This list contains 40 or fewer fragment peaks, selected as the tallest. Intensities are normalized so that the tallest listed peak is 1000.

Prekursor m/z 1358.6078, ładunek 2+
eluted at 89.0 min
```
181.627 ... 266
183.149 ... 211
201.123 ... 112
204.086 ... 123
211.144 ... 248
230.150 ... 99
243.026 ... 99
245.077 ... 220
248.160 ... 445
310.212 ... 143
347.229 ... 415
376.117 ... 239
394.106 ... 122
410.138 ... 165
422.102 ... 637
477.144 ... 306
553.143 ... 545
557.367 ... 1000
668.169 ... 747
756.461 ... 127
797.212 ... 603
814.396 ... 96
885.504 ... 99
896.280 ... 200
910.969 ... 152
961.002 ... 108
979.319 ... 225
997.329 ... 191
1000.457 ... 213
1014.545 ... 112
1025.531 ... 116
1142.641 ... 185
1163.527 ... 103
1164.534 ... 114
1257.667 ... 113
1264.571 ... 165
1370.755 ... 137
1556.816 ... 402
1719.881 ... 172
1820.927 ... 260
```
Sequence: C[+39.9949]DYMDEVTYGELDKEEAQPIVTK
Match probability: 70%
Measured neutral mass: 2715.201 Da
Peak labels:
m/z 183.149: internal-PI-CO
m/z 201.123: internal-VT
m/z 211.144: internal-PI
m/z 230.150: y(2)-H2O
m/z 245.077: internal-DE
m/z 248.160: y(2)
m/z 310.212: internal-PIV
m/z 347.229: y(3)
m/z 376.117: internal-MDE
m/z 394.106: a(3)
m/z 410.138: internal-DYM
m/z 422.102: b(3)
m/z 553.143: b(4)
m/z 557.367: y(5)
m/z 668.169: b(5)
m/z 756.461: y(7)
m/z 797.212: b(6)
m/z 885.504: y(8)
m/z 896.280: b(7)
m/z 910.969: y(16)++
m/z 979.319: b(8)-H2O
m/z 997.329: b(8)
m/z 1014.545: y(9)
m/z 1142.641: y(10)
m/z 1257.667: y(11)
m/z 1370.755: y(12)
m/z 1556.816: y(14)
m/z 1719.881: y(15)
m/z 1820.927: y(16)

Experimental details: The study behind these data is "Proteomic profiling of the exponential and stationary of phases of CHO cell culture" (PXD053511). This one is from Cricetulus griseus. Experimental condition: strain: CHO-K1GS (non-antibody producing); material: cell pellet; medium: CD FortiCHO with 4 mM L-glutamine; treatment: cycloheximide before harvest; dose: 100 µg/ml for 5 min; time: 96 h (exponential phase). Cleavage enzyme: trypsin. Recorded with HCD fragmentation (instrument: Orbitrap Eclipse).